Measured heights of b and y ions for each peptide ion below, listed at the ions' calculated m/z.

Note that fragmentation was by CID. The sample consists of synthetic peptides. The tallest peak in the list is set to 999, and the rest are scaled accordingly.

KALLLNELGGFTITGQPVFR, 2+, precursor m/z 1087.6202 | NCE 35
322.1874 20 y2
426.3075 80 b4
518.3085 370 y4
539.3915 140 b5
583.3218 30 y10^2+
629.3637 20 b12^2+
646.3671 40 y5
653.4344 50 b6
685.9058 10 b13^2+
696.8853 20 y13^2+
703.3886 260 y6
736.4296 10 b14^2+
764.9403 30 b15^2+
782.4771 130 b7
804.4363 539 y7
828.9696 20 b16^2+
874.9702 10 y16^2+
877.4960 30 b17^2+
895.5612 300 b8
917.5203 230 y8
931.5121 20 y17^2+
952.5826 170 b9
988.0542 20 y18^2+
1000.5644 20 b19^2+
1009.6041 100 b10
1018.5680 440 y9
1023.5728 40 y19^2+
1156.6725 200 b11
1165.6365 170 y10
1222.6578 410 y11
1257.7201 100 b12
1279.6793 999 y12
1370.8042 230 b13
1392.7634 490 y13
1471.8519 110 b14
1521.8060 190 y14
1528.8734 40 b15
1635.8489 350 y15
1656.9319 230 b16
1748.9330 150 y16
1853.0531 30 b18
1862.0171 60 y17

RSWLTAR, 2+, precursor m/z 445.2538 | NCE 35
175.1190 779 y1
230.6475 20 y4^2+
244.1404 60 b2
246.1561 100 y2
272.1555 20 b4^2+
322.6794 30 b5^2+
347.2037 170 y3
358.1979 30 b6^2+
367.2032 10 y6^2+
430.2197 390 b3
460.2878 160 y4
543.3038 490 b4
644.3515 450 b5
646.3671 549 y5
715.3886 979 b6
733.3992 999 y6

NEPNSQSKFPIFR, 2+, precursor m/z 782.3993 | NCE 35
244.0928 20 b2
322.1874 20 y2
341.1456 10 b3
443.2067 20 b8^2+
511.7927 50 y8^2+
532.3242 220 y4
542.2205 10 b5
555.3087 40 y9^2+
565.2673 20 b10^2+
612.3302 50 y10^2+
660.8566 999 y11^2+
670.2791 20 b6
679.3926 170 y5
695.3435 50 b12^2+
725.3779 80 y12^2+
757.3111 30 b7
807.4875 30 y6
894.5196 70 y7
1022.5782 50 y8
1032.4745 60 b9
1109.6102 60 y9
1129.5272 20 b10
1223.6531 20 y10
1242.6113 10 b11
1320.7059 60 y11
1389.6797 30 b12

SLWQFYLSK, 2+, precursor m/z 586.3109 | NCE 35
201.1234 70 b2
234.1448 50 y2
347.2289 60 y3
387.2027 60 b3
486.2529 999 y7^2+
510.2922 100 y4
515.2612 40 b4
542.7949 20 y8^2+
657.3607 150 y5
662.3297 40 b5
785.4192 180 y6
825.3930 40 b6
938.4771 60 b7
971.4985 390 y7
1025.5090 20 b8

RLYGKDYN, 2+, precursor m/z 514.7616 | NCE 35
270.1924 95 b2
296.1241 119 y2
309.6897 143 b5^2+
367.2032 143 b6^2+
411.1510 24 y3
433.2558 309 b3
448.7349 999 b7^2+
490.2773 119 b4
596.2675 48 y5
618.3722 357 b5
733.3992 404 b6
759.3308 24 y6
872.4149 24 y7
896.4625 48 b7

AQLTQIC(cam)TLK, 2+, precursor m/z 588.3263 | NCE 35
200.1030 304 b2
260.1969 43 y2
313.1870 217 b3
361.2445 152 y3
414.2347 130 b4
432.2364 65 y7^2+
488.7784 130 y8^2+
521.2752 413 y4
542.2933 174 b5
552.8077 130 y9^2+
634.3593 348 y5
655.3774 195 b6
762.4178 304 y6
815.4080 130 b7
863.4655 825 y7
916.4557 65 b8
976.5496 999 y8
1029.5398 217 b9

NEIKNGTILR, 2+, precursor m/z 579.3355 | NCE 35
175.1190 69 y1
244.0928 276 b2
288.2030 52 y2
357.1768 362 b3
401.2871 190 y3
457.7927 706 y8^2+
485.2718 34 b4
492.2797 34 b9^2+
502.3347 69 y4
522.3140 103 y9^2+
559.3562 293 y5
599.3148 69 b5
656.3362 69 b6
673.3992 999 y6
757.3839 17 b7
801.4941 844 y7
870.4680 17 b8
914.5782 310 y8
983.5520 52 b9

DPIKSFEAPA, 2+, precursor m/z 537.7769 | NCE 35
187.1077 509 y2
258.1448 120 y3
326.1711 50 b3
387.1874 40 y4
409.2082 20 b7^2+
431.7371 30 y8^2+
444.7267 40 b8^2+
454.2660 30 b4
480.2635 20 y9^2+
493.2531 230 b9^2+
621.2878 60 y6
688.3665 30 b6
749.3828 90 y7
817.4091 160 b7
862.4669 20 y8
888.4462 999 b8

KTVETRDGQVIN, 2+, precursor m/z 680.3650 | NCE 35
246.1448 20 y2
458.2609 20 b4
508.2620 50 b9^2+
516.2595 10 y9^2+
530.2933 30 y5
557.7962 220 b10^2+
559.3086 20 b5
565.7936 30 y10^2+
614.3383 999 b11^2+
616.3175 80 y11^2+
645.3203 30 y6
715.4097 40 b6
830.4366 100 b7
887.4581 30 b8
902.4690 90 y8
1015.5167 50 b9
1031.5116 30 y9
1114.5851 60 b10
1130.5801 60 y10
1231.6277 90 y11

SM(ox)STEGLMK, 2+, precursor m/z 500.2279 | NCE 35
235.0747 275 b2
278.1533 75 y2
322.1067 50 b3
448.2588 150 y4
456.7119 75 y8^2+
577.3014 75 y5
678.3491 125 y6
722.3026 25 b7
765.3811 999 y7
853.3430 50 b8